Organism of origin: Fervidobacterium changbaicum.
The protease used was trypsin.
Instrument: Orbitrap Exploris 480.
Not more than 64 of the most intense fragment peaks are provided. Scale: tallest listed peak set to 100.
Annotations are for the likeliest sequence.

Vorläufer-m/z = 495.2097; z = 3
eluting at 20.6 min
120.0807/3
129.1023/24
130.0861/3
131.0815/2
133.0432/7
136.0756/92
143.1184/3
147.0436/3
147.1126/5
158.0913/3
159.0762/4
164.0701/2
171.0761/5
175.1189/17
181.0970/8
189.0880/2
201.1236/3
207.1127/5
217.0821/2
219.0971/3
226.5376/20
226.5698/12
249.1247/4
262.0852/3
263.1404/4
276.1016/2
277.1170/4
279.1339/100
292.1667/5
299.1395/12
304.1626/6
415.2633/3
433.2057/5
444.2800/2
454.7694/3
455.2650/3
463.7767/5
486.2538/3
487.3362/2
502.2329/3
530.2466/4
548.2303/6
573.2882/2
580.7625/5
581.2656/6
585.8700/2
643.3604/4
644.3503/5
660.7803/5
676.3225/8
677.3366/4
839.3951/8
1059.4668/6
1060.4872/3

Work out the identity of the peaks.
175.1189 [y1], 304.1626 [y2], 433.2057 [y3], 548.2303 [y4], 676.3225 [y5], 839.3951 [y6], 1059.4668 [y8], 530.2466 [y8++], 580.7625 [y9++], 660.7803 [y10++], 158.0913 [y1-NH3], 133.0432 [imm. C(cam)], 136.0756 [imm. Y], 581.2656 [y9++ isotope]

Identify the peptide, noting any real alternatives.
YC(cam)TGYYKDEER, 0.99